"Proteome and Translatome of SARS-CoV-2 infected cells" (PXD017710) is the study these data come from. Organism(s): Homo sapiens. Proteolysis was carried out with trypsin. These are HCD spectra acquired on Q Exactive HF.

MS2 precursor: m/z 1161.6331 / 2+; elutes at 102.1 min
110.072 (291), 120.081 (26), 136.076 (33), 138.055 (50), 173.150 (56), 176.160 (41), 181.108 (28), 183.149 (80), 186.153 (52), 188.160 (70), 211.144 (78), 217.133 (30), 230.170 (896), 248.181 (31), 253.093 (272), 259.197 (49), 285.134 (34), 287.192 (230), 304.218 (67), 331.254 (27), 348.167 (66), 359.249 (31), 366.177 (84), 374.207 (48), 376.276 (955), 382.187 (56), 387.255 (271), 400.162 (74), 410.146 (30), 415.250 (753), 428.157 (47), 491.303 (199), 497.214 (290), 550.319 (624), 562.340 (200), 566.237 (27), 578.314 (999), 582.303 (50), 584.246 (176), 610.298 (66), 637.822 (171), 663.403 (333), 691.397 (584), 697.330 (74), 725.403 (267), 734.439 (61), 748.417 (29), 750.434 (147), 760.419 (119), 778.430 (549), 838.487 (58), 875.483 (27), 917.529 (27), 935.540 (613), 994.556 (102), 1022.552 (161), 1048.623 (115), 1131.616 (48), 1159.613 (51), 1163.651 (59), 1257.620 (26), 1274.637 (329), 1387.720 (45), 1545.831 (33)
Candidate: (tmt)-GQYISPFHDIPIYADK(tmt)
Match probability: 99%
PTMs: a TMT 6/10/11-plex tag on the N-terminus and a TMT 6/10/11-plex tag on K16; Elemental formula: C104[13C]8H166N22[15N]2O29; Calculated monoisotopic mass: 2321.2462 Da; Error: +2.4 ppm; Intensity explained: 91%; Bonds covered: 15 of 15; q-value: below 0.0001; Protein match: Inorganic pyrophosphatase (PPA1, Q15181); Position in protein: 26-41; Protein's organism: Homo sapiens; Neutral mass: 2321.252 Da; Order taken from the database: none
Peaks accounted for: 110.07 is imm H, 120.08 is imm F, 136.08 is imm Y, 183.15 is internal IP-CO, 211.14 is internal IP, 230.17 is tag ion, 253.09 is internal HD, 259.20 is a1, 285.13 is internal FH, 287.19 is b1, 359.25 is y1-NH3, 366.18 is internal HDI, 374.21 is internal PIY, 376.28 is y1, 382.19 is internal PFH, 387.26 is a2, 400.16 is internal FHD, 415.25 is b2, 491.30 is y2, 497.21 is internal PFHD, 550.32 is a3, 562.34 is y3, 578.31 is b3, 610.30 is internal PFHDI, 637.82 is b9^2+, 663.40 is a4, 691.40 is b4, 725.40 is y4, 750.43 is a5, 760.42 is b5-H2O, 778.43 is b5, 838.49 is y5, 875.48 is b6, 917.53 is y6-H2O, 935.54 is y6, 994.56 is a7, 1022.55 is b7, 1048.62 is y7, 1131.62 is a8, 1159.61 is b8, 1163.65 is y8, 1257.62 is b9-NH3, 1274.64 is b9, 1387.72 is b10